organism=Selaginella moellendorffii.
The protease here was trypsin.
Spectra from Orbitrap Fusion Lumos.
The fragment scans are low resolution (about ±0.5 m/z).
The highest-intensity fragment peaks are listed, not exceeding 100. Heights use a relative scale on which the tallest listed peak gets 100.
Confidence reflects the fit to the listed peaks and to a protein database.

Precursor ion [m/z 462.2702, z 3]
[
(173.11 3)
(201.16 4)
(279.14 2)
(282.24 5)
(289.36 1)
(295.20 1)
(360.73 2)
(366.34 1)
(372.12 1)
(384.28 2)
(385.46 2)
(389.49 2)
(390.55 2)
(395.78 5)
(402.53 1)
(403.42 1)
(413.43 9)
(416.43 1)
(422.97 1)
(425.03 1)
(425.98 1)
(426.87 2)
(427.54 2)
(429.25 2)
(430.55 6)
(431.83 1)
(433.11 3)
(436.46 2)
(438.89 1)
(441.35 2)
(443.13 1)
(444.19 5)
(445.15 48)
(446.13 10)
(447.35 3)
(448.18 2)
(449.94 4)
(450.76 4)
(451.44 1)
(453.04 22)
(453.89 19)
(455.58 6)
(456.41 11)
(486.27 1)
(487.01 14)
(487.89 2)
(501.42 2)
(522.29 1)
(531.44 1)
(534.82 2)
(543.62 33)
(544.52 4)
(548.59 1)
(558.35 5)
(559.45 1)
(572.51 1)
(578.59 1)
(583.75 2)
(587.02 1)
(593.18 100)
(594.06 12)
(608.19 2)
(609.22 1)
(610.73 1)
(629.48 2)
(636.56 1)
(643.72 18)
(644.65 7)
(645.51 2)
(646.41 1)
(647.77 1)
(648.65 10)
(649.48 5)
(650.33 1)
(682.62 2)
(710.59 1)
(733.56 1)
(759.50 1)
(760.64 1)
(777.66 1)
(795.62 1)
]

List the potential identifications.
* VTVIFNQGPKPGK (0.95)

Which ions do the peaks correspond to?
y9^2 487.01; y10^2 543.62; y11^2 593.18; y12^2 643.72; b2 201.16; b3-H2O 282.24; a2 173.11; y8^2 or b4 413.43; parent-H2O^3 456.41

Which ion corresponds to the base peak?
The annotation at m/z 593.18 is y11^2, which stands for the last 11 residues (VIFNQGPKPGK), charge 2+.